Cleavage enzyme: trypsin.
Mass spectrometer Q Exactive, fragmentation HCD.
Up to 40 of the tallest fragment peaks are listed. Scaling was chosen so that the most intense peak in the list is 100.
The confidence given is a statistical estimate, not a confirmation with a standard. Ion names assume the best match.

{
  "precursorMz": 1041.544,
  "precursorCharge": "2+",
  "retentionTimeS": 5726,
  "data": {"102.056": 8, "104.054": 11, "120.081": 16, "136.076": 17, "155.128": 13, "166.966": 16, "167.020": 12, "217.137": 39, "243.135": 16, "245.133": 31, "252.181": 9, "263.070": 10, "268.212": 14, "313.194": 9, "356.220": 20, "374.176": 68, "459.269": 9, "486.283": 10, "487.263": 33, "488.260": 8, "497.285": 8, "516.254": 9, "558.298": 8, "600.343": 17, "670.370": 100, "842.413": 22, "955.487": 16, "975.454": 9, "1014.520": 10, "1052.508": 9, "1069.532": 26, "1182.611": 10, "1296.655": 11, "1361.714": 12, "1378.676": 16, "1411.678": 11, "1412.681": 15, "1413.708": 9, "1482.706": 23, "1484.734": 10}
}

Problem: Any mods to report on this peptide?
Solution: Yes, record a heavy SILAC label on K19.

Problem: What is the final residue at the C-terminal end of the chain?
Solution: K, lysine.

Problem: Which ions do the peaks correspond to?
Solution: 155.128 [y1]; 268.212 [y2]; 486.283 [y4]; 670.370 [y6]; 842.413 [y8]; 955.487 [y9]; 1069.532 [y10]; 1182.611 [y11]; 1296.655 [y12]; 1411.678 [y13]; 1482.706 [y14]; 245.133 [b2]; 374.176 [b3]; 487.263 [b4]; 600.343 [b5]; 1412.681 [b13]; 1052.508 [y10-17]; 217.137 [a2]; 243.135 [int(IE)]; 356.220 [int(IEL)]; 102.056 [E immonium]; 104.054 [M immonium]

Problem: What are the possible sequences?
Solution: MIELLADNINLGDPSSMLK[Label:13C(6)15N(2)]
Estimated probability: 99%

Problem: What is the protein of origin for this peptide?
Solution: HEAT repeat-containing protein 1 (HEATR1, Q9H583), residues 664 to 682.

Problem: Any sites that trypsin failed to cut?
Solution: Zero missed sites.